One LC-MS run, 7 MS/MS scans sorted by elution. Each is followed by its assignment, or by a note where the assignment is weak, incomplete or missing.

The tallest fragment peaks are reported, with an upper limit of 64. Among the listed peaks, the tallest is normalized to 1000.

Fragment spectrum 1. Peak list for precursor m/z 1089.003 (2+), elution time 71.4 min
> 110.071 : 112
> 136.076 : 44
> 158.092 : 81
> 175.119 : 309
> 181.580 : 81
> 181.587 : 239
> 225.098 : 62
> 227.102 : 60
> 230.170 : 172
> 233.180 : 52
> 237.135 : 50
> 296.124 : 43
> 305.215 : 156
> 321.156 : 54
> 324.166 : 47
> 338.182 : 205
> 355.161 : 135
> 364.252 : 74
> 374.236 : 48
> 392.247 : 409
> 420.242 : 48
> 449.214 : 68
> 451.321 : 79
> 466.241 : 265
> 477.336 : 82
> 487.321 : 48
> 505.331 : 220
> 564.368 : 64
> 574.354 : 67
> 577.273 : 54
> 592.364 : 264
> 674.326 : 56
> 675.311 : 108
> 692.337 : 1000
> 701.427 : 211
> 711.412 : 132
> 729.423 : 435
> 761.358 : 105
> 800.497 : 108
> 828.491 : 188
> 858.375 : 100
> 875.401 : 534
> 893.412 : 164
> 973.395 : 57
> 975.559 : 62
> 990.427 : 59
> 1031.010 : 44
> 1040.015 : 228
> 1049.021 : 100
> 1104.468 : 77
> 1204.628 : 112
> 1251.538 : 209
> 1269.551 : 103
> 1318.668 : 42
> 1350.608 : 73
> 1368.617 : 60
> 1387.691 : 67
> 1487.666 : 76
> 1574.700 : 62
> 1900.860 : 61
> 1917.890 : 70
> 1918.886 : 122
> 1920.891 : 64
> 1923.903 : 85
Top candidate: (+304.21)-SLSHVFNDNS(+79.97)PEQYR
Conf.: 99%
Share of listed intensity explained: 79% | Bonds covered: 12 of 14 | Order not shown by the fragments: N7-D8, P11-E12
Peak identities: Imm-H at 110.071, Imm-Y at 136.076, y1-NH3 at 158.092, y1 at 175.119, int SH at 225.098, int PE at 227.102, int HV at 237.135, whole tag at 305.215, y2-NH3 at 321.156, int SHV at 324.166, y2 at 338.182, int PEQ at 355.161, a1 at 364.252, b1 at 392.247, y3-NH3 at 449.214, y3 at 466.241, a2 at 477.336, b2-H2O at 487.321, b2 at 505.331, a3 at 564.368, b3-H2O at 574.354, y4-H2O at 577.273, b3 at 592.364, y5-H2O at 674.326, y5-NH3 at 675.311, y5 at 692.337, a4 at 701.427, b4-H2O at 711.412, b4 at 729.423, y6-H3PO4 at 761.358, a5 at 800.497, b5 at 828.491, y7-H3PO4 at 875.401, b6 at 975.559, y8-H3PO4 at 990.427, parent-H3PO4++ at 1040.015, y9-H3PO4 at 1104.468, b8 at 1204.628, y10-H3PO4 at 1251.538, b9 at 1318.668, y11-H3PO4 at 1350.608, b10-H3PO4 at 1387.691, y12-H3PO4 at 1487.666, y13-H3PO4 at 1574.700

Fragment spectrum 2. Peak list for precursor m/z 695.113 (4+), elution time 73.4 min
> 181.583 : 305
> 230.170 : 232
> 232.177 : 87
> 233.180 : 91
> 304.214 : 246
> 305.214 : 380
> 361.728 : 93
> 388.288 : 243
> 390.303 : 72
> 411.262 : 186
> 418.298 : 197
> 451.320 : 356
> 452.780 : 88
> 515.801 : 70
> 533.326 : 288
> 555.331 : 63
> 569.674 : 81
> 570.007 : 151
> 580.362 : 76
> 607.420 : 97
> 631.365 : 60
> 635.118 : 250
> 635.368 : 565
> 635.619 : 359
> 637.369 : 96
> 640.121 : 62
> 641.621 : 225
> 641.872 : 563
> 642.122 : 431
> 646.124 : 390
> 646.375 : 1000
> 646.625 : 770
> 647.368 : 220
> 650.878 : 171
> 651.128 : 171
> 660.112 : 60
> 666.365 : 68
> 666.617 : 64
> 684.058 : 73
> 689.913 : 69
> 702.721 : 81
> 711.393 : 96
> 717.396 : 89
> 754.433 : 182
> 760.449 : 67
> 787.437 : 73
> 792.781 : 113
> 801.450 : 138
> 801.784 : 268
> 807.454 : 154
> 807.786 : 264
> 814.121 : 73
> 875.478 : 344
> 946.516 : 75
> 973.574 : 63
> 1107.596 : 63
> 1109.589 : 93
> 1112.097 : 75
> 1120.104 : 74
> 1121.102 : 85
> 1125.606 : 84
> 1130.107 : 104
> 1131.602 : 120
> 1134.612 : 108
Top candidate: (+304.21)-LDNIDAK(+304.21)ETS(+79.97)T(+79.97)VDRK(+304.21)
Conf.: 70%
Other contenders: (+304.21)-LDNIDAK(+304.21)ET(+79.97)ST(+79.97)VDRK(+304.21) (20%); (+304.21)-LDNIDAK(+304.21)ET(+79.97)S(+79.97)TVDRK(+304.21) (10%)
Positional isomers that this scan does not fully resolve.
Peak identities, taking the likeliest candidate: y2++ at 304.214, whole tag at 305.214, y3++ at 361.728, a1 at 390.303, y4++ at 411.262, b1 at 418.298, y1 at 451.320, y5-H3PO4++ at 452.780, b2 at 533.326, y2 at 607.420, b3 at 647.368, b7++ at 689.913, b8++ at 754.433, b4 at 760.449, b5 at 875.478, b6 at 946.516

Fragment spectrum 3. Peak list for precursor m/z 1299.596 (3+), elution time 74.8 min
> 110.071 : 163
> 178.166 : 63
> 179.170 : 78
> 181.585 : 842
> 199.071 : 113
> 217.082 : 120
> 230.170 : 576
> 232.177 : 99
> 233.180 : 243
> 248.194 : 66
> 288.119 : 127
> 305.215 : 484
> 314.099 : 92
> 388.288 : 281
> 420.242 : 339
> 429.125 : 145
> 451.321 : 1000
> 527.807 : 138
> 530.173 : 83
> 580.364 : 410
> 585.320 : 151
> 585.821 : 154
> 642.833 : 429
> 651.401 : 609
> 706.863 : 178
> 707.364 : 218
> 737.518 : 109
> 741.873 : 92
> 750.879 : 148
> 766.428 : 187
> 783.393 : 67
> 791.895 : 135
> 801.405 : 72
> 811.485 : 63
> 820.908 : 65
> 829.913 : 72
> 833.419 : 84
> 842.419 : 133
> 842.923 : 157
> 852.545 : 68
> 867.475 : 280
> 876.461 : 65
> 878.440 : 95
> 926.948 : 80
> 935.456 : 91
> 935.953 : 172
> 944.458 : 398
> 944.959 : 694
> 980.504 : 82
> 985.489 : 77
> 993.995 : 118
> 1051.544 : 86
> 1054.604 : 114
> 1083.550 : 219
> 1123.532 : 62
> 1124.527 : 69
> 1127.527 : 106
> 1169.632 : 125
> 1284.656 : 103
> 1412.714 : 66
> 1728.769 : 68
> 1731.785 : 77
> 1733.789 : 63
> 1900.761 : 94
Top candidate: (+304.21)-DK(+304.21)SDDDQS(+79.97)TTADVLSTDTDDSETDAEK(+304.21)
Conf.: 45%
Other contenders: (+304.21)-DK(+304.21)SDDDQST(+79.97)TADVLSTDTDDSETDAEK(+304.21) (25%); (+304.21)-DK(+304.21)SDDDQSTTADVLS(+79.97)TDTDDSETDAEK(+304.21) (10%); (+304.21)-DK(+304.21)SDDDQSTTADVLSTDT(+79.97)DDSETDAEK(+304.21) (5%)
Positional isomers that this scan does not fully resolve.
Peak identities, taking the likeliest candidate: int TAD at 288.119, whole tag at 305.215, b1 at 420.242, y1 at 451.321, b4++ at 527.807, y2 at 580.364, b5++ at 585.320, b5++ M+1 at 585.821, b6++ at 642.833, y3 at 651.401, b7++ at 706.863, b7++ M+1 at 707.364, y4 at 766.428, b9-H3PO4++ at 791.895, b10-H3PO4++ at 842.419, b10-H3PO4++ M+1 at 842.923, b2 at 852.545, y5 at 867.475, b12-H3PO4++ at 935.456, b12-H3PO4++ M+1 at 935.953, b4 at 1054.604, y7 at 1083.550, b5 at 1169.632, b6 at 1284.656, b7 at 1412.714

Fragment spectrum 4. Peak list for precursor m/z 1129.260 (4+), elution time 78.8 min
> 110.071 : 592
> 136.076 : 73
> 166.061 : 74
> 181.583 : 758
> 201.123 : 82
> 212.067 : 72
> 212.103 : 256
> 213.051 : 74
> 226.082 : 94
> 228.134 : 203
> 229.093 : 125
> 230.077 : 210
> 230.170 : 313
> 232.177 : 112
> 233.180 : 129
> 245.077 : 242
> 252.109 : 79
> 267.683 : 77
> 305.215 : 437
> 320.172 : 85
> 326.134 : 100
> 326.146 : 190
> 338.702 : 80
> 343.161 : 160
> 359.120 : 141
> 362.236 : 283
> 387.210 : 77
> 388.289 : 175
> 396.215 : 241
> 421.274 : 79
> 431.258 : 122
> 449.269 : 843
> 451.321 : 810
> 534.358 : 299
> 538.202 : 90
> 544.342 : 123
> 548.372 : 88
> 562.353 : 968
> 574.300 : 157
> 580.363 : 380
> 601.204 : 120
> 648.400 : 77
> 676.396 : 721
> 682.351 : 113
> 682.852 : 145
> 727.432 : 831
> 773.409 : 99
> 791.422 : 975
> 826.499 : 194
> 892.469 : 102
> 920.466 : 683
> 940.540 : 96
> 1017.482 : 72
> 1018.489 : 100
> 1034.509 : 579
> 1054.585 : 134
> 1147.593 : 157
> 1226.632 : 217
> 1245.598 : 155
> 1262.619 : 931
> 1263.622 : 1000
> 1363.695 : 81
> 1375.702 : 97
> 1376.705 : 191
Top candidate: (+304.21)-GSINDENLDIPNNC(+57.02)DTSHNNNNNS(+79.97)IHGDNNVFEK(+304.21)
Conf.: 45%
Other contenders: (+304.21)-GSINDENLDIPNNC(+57.02)DTS(+79.97)HNNNNNSIHGDNNVFEK(+304.21) (35%); (+304.21)-GSINDENLDIPNNC(+57.02)DT(+79.97)SHNNNNNSIHGDNNVFEK(+304.21) (15%)
Positional isomers that this scan does not fully resolve.
Peak identities, taking the likeliest candidate: Imm-H at 110.071, int SI at 201.123, int PN at 212.103, int IN at 228.134, int NN at 229.093, int ND at 230.077, int DE at 245.077, int HN at 252.109, whole tag at 305.215, int PNN at 326.146, int IND at 343.161, int NDE at 359.120, b1 at 362.236, a2 at 421.274, b2-H2O at 431.258, b2 at 449.269, y1 at 451.321, a3 at 534.358, b3-H2O at 544.342, b3 at 562.353, y2 at 580.363, int PNNC(+57.02)D at 601.204, a4 at 648.400, b4 at 676.396, y9++ at 682.351, y9++ M+1 at 682.852, y3 at 727.432, b5-H2O at 773.409, b5 at 791.422, y4 at 826.499, a6 at 892.469, b6 at 920.466, y5 at 940.540, b7-NH3 at 1017.482, b7 at 1034.509, y6 at 1054.585, b8 at 1147.593, y8 at 1226.632, b9-NH3 at 1245.598, b9 at 1262.619, b9 M+1 at 1263.622, y9 at 1363.695, b10 at 1375.702

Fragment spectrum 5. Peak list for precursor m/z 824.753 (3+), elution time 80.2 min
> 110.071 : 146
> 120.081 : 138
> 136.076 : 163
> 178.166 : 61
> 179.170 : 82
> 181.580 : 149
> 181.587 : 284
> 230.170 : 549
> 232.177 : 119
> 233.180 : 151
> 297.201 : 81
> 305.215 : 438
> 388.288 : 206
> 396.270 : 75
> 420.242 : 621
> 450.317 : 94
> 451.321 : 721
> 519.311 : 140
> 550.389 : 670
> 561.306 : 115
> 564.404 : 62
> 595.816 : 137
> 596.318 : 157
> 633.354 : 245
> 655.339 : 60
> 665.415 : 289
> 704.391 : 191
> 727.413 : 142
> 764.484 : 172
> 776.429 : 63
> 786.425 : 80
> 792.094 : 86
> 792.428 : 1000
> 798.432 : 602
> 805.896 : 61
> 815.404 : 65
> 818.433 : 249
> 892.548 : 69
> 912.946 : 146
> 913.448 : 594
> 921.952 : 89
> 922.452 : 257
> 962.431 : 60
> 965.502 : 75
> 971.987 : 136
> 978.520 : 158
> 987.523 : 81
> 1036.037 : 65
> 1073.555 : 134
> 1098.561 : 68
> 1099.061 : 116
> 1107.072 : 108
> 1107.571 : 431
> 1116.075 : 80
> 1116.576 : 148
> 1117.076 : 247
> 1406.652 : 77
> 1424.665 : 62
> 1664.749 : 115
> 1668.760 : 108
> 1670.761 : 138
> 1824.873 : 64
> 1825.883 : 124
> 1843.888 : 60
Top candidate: (+304.21)-DVNANFRS(+79.97)YEQVDVK(+304.21)
Conf.: 99%
Share of listed intensity explained: 41% | Bonds covered: 12 of 14 | Order not shown by the fragments: S8-E10
Peak identities: Imm-F at 120.081, Imm-Y at 136.076, whole tag at 305.215, b1 at 420.242, y1 at 451.321, b2 at 519.311, y2 at 550.389, b7++ at 561.306, b8-H3PO4++ at 595.816, b8-H3PO4++ M+1 at 596.318, b3 at 633.354, y3 at 665.415, b4 at 704.391, y4 at 764.484, parent-H3PO4+++ at 792.094, b11-H3PO4++ at 805.896, b5 at 818.433, y5 at 892.548, b13-H3PO4++ at 912.946, b6 at 965.502, b13-H3PO4 at 1824.873, b13-H3PO4 M+1 at 1825.883

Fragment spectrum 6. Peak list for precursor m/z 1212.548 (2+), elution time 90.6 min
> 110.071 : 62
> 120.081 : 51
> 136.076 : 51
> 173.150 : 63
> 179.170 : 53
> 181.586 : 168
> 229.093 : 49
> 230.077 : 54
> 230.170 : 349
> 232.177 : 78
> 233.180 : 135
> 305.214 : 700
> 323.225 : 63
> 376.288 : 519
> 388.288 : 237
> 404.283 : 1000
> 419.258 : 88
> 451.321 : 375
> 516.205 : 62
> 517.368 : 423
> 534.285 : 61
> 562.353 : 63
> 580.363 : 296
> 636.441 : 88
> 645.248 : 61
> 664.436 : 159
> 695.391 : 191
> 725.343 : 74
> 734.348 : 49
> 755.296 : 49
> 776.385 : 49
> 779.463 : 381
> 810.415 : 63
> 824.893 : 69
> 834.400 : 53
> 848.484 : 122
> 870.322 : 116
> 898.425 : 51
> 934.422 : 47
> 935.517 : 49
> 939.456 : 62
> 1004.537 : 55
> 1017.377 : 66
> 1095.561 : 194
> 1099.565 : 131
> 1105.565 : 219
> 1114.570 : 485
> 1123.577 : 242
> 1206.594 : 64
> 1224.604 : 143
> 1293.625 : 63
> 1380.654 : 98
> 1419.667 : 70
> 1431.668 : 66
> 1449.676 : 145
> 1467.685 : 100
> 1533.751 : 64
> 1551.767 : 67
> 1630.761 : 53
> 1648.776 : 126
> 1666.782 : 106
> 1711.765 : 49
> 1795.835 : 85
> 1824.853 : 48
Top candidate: (+304.21)-VLFDS(+79.97)SS(+79.97)EREDDEK(+304.21)
Conf.: 95%
Share of listed intensity explained: 55% | Bonds covered: 11 of 13 | Order not shown by the fragments: S5-S7
Peak identities: Imm-F at 120.081, whole tag at 305.214, a1 at 376.288, b1 at 404.283, y1 at 451.321, int REDD at 516.205, b2 at 517.368, y2-H2O at 562.353, y2 at 580.363, a3 at 636.441, b3 at 664.436, y3 at 695.391, b4 at 779.463, y4 at 810.415, b5-H3PO4 at 848.484, b6-H3PO4 at 935.517, y5 at 939.456, y6 at 1095.561, y7-H2O at 1206.594, y7 at 1224.604, y8-H3PO4 at 1293.625, y9-H3PO4 at 1380.654

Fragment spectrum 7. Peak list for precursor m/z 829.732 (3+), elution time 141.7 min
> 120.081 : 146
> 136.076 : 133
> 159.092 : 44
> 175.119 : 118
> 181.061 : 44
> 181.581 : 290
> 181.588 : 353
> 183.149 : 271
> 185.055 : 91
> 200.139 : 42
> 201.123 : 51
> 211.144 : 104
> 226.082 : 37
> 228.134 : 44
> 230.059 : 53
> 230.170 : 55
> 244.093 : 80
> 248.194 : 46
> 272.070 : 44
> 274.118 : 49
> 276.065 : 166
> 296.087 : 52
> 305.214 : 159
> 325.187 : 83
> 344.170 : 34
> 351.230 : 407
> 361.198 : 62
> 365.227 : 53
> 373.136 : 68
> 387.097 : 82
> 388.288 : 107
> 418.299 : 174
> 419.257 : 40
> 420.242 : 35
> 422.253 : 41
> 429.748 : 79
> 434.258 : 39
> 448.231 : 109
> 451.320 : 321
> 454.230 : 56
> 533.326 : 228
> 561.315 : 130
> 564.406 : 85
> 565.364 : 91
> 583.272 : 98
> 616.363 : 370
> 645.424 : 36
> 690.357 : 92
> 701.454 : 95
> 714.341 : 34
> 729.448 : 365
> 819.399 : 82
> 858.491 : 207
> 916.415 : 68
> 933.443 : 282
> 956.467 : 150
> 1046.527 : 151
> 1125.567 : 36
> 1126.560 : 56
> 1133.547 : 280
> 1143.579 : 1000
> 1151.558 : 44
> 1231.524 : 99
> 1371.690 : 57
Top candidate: (+304.21)-LDT(+79.97)IEC(+57.02)DIPINEELSWR
Conf.: 99%
Share of listed intensity explained: 66% | Bonds covered: 15 of 16 | Order not shown by the fragments: I4-E5
Peak identities: Imm-W at 159.092, y1 at 175.119, int IP-CO at 183.149, int IN-CO at 200.139, int LS at 201.123, int IP at 211.144, int NE-H2O at 226.082, int IN at 228.134, int NE at 244.093, int SW at 274.118, int C(+57.02)D at 276.065, whole tag at 305.214, int PIN at 325.187, y2-NH3 at 344.170, y2 at 361.198, int NEE at 373.136, b1 at 418.299, y3 at 448.231, int PINE at 454.230, b2 at 533.326, y4 at 561.315, int PINEE at 583.272, b3-H3PO4 at 616.363, y5 at 690.357, b3 at 714.341, b4-H3PO4 at 729.448, y6 at 819.399, b5-H3PO4 at 858.491, y7-NH3 at 916.415, y7 at 933.443, b5 at 956.467, y8 at 1046.527, y9-H2O at 1125.567, y9-NH3 at 1126.560, b7-H3PO4 at 1133.547, y9 at 1143.579, b7 at 1231.524, y11 at 1371.690

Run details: Sample source (organism): Plasmodium falciparum 3D7. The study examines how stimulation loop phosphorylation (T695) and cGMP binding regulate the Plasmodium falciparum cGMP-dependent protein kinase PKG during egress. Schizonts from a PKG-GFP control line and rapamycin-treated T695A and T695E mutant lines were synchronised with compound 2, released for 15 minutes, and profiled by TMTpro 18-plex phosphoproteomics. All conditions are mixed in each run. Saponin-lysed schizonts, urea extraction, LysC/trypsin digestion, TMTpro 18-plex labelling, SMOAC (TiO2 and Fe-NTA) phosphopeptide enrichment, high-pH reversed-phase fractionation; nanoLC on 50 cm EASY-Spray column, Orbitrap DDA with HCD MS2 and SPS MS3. Conditions of this sample: strain: 3D7; material: schizonts; treatment: compound 2 for 2 h then washout for 15 min; extract: phosphopeptides (SMOAC TiO2 and Fe-NTA), high pH reversed-phase fraction; tmt mix: PKG-GFP control, pkg T695A and pkg T695E lines (rapamycin treated), 3 biological x 2 technical replicates; fraction: 4. Digestion: trypsin. Spectra from Orbitrap Eclipse, fragmentation method HCD.